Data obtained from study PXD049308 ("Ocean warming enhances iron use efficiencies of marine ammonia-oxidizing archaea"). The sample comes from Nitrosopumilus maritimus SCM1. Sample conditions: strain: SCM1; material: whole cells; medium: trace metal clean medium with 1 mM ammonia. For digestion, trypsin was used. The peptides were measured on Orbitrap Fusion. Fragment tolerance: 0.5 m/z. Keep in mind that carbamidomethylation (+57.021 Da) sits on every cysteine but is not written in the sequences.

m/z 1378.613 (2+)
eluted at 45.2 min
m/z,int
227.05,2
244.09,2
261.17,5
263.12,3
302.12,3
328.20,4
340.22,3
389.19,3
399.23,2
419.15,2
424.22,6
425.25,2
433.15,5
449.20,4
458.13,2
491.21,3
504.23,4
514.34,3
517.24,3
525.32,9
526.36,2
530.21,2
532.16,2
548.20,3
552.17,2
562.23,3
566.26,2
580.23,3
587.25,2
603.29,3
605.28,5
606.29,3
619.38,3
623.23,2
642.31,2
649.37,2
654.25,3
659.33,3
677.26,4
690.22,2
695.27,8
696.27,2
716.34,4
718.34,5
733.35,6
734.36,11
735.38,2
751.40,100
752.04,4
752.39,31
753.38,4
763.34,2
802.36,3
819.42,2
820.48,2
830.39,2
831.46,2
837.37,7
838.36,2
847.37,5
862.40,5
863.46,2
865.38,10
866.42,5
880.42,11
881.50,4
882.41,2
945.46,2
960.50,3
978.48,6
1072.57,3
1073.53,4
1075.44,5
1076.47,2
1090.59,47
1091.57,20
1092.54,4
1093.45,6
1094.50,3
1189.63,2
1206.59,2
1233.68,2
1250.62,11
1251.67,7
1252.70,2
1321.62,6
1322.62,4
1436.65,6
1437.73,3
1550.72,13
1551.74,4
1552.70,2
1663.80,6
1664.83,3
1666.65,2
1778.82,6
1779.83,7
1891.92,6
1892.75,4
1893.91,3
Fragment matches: 261.17 -> y2; 424.22 -> y3; 525.32 -> y4; 654.25 -> y5; 751.40 -> y6; 880.42 -> y7; 1090.59 -> y9; 1250.62 -> y10; 1321.62 -> y11; 1436.65 -> y12; 1550.72 -> y13; 1663.80 -> y14; 1778.82 -> y15; 1891.92 -> y16; 263.12 -> b2; 449.20 -> b4; 580.23 -> b5; 695.27 -> b6; 865.38 -> b8; 978.48 -> b9; 1093.45 -> b10; 1206.59 -> b11; 1666.65 -> b15; 733.35 -> y6-H2O; 862.40 -> y7-H2O; 1072.57 -> y9-H2O; 1073.53 -> y9-NH3; 562.23 -> b5-H2O; 677.26 -> b6-H2O; 847.37 -> b8-H2O; 960.50 -> b9-H2O; 1075.44 -> b10-H2O; 552.17 -> a5; 837.37 -> a8; 734.36 -> y6-NH3 or b7-H2O; 425.25 -> y3 iso1; 526.36 -> y4 iso1; 696.27 -> b6 iso1; 866.42 -> b8 iso1; 881.50 -> y7 iso1; 1091.57 -> y9 iso1; 1094.50 -> b10 iso1; 1251.67 -> y10 iso1; 1322.62 -> y11 iso1; 1437.73 -> y12 iso1; 1551.74 -> y13 iso1; 1664.83 -> y14 iso1; 1779.83 -> y15 iso1; 1892.75 -> y16 iso1
Candidate peptides: {"FDADMDGILDINDACPLEPETYNK": "99%"}
Elemental formula: C118H178N28O44S2
Bonds covered: 18 of 23
Species: Nitrosopumilus maritimus
Order not fixed by the main ion series: F1-D2, A3-D4, G7-I8, P16-L17, N23-K24